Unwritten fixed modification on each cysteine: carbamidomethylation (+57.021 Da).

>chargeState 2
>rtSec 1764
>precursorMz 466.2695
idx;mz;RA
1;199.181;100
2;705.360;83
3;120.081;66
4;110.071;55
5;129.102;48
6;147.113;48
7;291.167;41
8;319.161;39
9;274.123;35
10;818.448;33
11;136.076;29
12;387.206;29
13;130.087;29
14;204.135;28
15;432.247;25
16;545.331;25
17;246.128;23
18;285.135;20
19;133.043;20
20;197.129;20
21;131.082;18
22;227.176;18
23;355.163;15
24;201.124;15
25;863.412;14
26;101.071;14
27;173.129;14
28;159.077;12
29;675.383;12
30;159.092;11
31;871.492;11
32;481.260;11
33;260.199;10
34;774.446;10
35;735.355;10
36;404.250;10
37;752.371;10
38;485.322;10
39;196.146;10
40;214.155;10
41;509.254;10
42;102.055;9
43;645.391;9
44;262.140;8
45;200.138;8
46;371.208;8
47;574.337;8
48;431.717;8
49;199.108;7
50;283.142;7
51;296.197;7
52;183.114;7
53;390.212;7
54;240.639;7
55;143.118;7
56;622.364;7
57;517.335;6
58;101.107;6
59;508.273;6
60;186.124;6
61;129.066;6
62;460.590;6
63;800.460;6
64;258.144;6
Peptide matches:
1. LLCLIGDK 99%
Mods: only the fixed ones
Elemental formula: C41H74N10O12S
Precursor error: +3.9 ppm
Intensity explained: 42%
Backbone bonds with an ion: 7 of 7
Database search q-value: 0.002
Stretches of unproven order: none
Peak annotations:
101.107: immonium K
129.102: y1-H2O
130.087: y1-NH3
133.043: immonium C(cam)
147.113: y1
199.181: a2
227.176: b2
262.140: y2
319.161: y3
387.206: b3
432.247: y4
545.331: y5
705.360: y6
818.448: y7

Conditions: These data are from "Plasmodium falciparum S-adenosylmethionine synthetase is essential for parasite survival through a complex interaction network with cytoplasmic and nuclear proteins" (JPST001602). Conditions of this sample: organism: Plasmodium falciparum; strain: NF54; extract: streptavidin pull-down of biotinylated proteins; method: nanoLC-MS/MS Orbitrap Exploris 480 DDA positive mode. The protease used was trypsin. Fragmented by HCD.